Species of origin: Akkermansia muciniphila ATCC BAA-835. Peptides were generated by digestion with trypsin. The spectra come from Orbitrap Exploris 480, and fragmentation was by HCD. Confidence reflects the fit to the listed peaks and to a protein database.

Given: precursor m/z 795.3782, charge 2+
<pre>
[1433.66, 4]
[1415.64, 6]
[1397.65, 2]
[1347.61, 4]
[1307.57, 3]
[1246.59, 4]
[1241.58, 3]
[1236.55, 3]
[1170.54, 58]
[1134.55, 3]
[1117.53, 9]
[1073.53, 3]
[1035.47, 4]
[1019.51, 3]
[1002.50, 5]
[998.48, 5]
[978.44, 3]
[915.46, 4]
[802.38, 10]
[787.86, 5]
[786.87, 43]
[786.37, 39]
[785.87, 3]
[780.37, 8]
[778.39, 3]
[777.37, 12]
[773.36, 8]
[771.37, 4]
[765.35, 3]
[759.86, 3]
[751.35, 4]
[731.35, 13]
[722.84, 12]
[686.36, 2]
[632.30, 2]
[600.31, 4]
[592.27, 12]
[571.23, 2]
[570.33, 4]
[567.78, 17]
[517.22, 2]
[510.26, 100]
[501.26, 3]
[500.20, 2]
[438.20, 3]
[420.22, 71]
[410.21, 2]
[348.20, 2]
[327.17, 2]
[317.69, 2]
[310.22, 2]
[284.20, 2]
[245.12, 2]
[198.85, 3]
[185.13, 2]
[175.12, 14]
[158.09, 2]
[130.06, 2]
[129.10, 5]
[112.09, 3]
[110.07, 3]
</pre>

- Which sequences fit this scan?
  AGPTEDSIARGDASSR - firm, 99%

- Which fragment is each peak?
  112.09 is imm. R-17, 158.09 is y1-17, 175.12 is y1, 185.13 is IA internal, 245.12 is y2-17, 327.17 is b4, 410.21 is y8^2, 420.22 is y4, 438.20 is b5-18, 501.26 is y10-18^2, 510.26 is y10^2, 567.78 is y11^2, 571.23 is b6, 592.27 is y6, 632.30 is y12^2, 722.84 is y14-17^2, 731.35 is y14^2, 751.35 is y15-17^2, 759.86 is y15^2, 786.37 is precursor-18^2, 786.87 is precursor-17^2, 802.38 is y8-17, 915.46 is y9-17, 998.48 is b10, 1002.50 is y10-17, 1117.53 is y11-17, 1134.55 is y11, 1170.54 is b12, 1241.58 is b13, 1347.61 is y13-17, 1415.64 is b15

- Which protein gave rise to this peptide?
  Peptidase C39-like domain-containing protein (Amuc_0690, B2UPZ2), residues 177 to 192.

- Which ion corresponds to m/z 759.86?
  The m/z 759.86 peak is y15^2, meaning the last 15 residues (GPTEDSIARGDASSR), charge 2+.

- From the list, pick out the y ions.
  y1, y4, y6, y8, y10, y11, y12, y14 and y15.

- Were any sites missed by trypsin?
  1, after R10.